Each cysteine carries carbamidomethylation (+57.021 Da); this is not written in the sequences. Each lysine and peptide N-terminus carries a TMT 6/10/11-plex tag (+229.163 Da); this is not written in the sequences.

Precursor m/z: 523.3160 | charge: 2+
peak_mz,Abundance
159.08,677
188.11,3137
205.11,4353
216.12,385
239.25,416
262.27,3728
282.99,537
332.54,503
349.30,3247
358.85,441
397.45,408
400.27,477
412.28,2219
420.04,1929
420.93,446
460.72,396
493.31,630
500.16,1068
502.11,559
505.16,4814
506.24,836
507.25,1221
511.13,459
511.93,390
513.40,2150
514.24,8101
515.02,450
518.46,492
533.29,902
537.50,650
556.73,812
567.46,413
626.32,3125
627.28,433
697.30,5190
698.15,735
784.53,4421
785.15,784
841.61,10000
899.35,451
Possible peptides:
* VALLASGW: firm, 99%
Chemical formula: C47[13C]4H81N10[15N]O12
Theoretical neutral mass: 1044.6171 Da
Precursor error: +0.4 ppm
Intensity explained: 69%
Bond coverage: 6 of 7
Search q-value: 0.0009
Precursor neutral mass: 1044.617 Da
Order not shown by the fragments: V1-A2
Annotated peaks: 205.11 y1, 262.27 y2, 349.30 y3, 420.04 y4, 533.29 y5, 400.27 b2, 513.40 b3, 626.32 b4, 697.30 b5, 784.53 b6, 841.61 b7, 514.24 precursor-H2O++, 159.08 immonium W, 420.93 y4 M+1, 627.28 b4 M+1, 698.15 b5 M+1

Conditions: Sample origin: Paratrimastix pyriformis. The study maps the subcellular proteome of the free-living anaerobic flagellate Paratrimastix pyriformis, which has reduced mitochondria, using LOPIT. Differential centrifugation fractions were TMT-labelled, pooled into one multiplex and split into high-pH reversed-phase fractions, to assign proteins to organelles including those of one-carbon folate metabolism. Proteolysis: trypsin. Instrument: Orbitrap Fusion, CID. The fragment scans are low resolution (about ±0.5 m/z).